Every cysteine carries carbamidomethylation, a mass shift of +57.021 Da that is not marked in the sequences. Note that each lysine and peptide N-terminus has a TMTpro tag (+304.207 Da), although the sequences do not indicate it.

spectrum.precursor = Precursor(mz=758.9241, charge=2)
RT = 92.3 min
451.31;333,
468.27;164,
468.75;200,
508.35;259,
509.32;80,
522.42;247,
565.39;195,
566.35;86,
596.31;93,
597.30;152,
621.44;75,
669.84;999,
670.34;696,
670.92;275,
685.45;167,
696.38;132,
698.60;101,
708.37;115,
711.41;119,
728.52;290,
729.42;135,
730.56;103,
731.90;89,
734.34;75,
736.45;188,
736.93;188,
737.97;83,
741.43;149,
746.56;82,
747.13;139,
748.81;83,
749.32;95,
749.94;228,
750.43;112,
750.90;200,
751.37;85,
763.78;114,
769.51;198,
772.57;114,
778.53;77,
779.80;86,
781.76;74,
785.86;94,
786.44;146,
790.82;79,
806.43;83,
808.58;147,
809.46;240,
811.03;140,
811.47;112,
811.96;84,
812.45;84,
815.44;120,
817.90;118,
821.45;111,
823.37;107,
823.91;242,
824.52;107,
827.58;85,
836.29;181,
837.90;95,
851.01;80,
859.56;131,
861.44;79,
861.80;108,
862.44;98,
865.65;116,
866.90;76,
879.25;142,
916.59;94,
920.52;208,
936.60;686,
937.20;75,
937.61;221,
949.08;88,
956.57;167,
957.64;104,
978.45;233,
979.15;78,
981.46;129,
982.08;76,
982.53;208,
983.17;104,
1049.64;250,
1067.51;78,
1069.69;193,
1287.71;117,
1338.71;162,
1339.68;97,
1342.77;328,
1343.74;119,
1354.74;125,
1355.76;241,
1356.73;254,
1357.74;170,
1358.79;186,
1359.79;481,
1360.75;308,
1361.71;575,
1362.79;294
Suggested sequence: YEVLFLGTDR
Conf.: 0.90
Elemental formula: C64[13C]7H110N14[15N]2O20
Monoisotopic mass: 1515.8258 Da
Explained intensity: 15%
Cleavages seen: 7 of 9
Protein's organism: Macaca mulatta
Residues whose order the peaks leave open: G7-D9
Peaks accounted for: b1 468.27, b2 597.30, b3 696.38, y6 708.37, p-H2O++ 749.94, b4 809.46, y7 821.45, y8 920.52, b5 956.57, b5 isotope 957.64, y9 1049.64, b6 1069.69, b9 1342.77, b9 isotope 1343.74

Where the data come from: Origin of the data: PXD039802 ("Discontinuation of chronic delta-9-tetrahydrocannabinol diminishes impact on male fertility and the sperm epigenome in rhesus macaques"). Derived from Macaca mulatta. Conditions of this sample: run type: fraction series; material: seminal fluid; mixed conditions: pre-THC, moderate THC, heavy THC and post-discontinuation samples plus pooled reference. Digestion: trypsin. Instrument for these spectra: Orbitrap Fusion. The fragment scans are low resolution (about ±0.5 m/z).